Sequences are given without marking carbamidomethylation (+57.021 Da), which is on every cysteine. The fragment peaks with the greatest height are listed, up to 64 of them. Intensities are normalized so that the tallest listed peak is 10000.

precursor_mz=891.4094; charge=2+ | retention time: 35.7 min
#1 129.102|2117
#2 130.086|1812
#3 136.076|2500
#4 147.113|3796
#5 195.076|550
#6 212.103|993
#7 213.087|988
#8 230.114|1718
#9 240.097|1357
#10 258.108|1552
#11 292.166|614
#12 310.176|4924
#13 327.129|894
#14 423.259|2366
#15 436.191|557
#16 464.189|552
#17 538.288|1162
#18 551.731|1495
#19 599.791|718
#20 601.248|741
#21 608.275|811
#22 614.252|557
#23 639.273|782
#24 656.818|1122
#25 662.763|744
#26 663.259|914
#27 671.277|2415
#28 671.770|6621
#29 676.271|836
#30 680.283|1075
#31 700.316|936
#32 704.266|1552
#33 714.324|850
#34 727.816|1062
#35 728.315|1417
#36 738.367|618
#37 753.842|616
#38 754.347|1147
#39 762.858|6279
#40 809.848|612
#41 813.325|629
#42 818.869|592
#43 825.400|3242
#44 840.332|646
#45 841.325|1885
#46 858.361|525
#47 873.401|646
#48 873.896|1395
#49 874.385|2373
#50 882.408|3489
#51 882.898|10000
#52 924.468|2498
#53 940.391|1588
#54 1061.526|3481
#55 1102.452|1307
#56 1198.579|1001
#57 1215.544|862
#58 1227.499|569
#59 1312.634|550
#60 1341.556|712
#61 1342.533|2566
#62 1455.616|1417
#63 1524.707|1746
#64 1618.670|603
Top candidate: QEPDNHHVSAEDLYK [99%]
Precursor mass error: +1.5 ppm
Share of listed intensity explained: 85%
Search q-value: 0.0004
Protein match: Ferric uptake regulation protein (fur, P0A9B1)
Protein positions: 27-41
Species: Escherichia coli
Measured neutral mass: 1780.804 Da
Termini: one end was not made by the enzyme
Order not shown by the fragments: Q1-E2, A10-E11
Fragment matches: parent-NH3^2 at 882.898, b12-NH3^2 at 671.770, y13^2 at 762.858, y2 at 310.176, y1 at 147.113, parent-H2O^2 at 882.408, y9 at 1061.526, y7 at 825.400, b12-NH3 at 1342.533, imm(Y) at 136.076, y8 at 924.468, b12-H2O^2 at 671.277, y3 at 423.259, y1-H2O at 129.102, b7-NH3 at 841.325, y1-NH3 at 130.086, y13 at 1524.707, a2 at 230.114, b8-NH3 at 940.391, b2 at 258.108, b6-NH3 at 704.266, b13-NH3^2 at 728.315, b13-NH3 at 1455.616, b2-H2O at 240.097, y4 at 538.288, y13-NH3^2 at 754.347, y11^2 at 656.818, b12^2 at 680.283, b13-H2O^2 at 727.816, y10 at 1198.579, int PD at 213.087, int PDNHHV at 700.316, int PDN at 327.129, y12^2 at 714.324, int PDNHH at 601.248, y10^2 at 599.791, b12-H2O at 1341.556, b7-H2O at 840.332, y6 at 738.367, y2-H2O at 292.166, b14-NH3^2 at 809.848, b14-NH3 at 1618.670, y14-NH3^2 at 818.869, b11-NH3 at 1227.499, b11-NH3^2 at 614.252, int PDNH at 464.189, y11 at 1312.634

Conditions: Species in the dataset: Escherichia coli and Saccharomyces cerevisiae. The peptides result from digestion with trypsin. MS/MS on Orbitrap Exploris 480, fragmentation by HCD.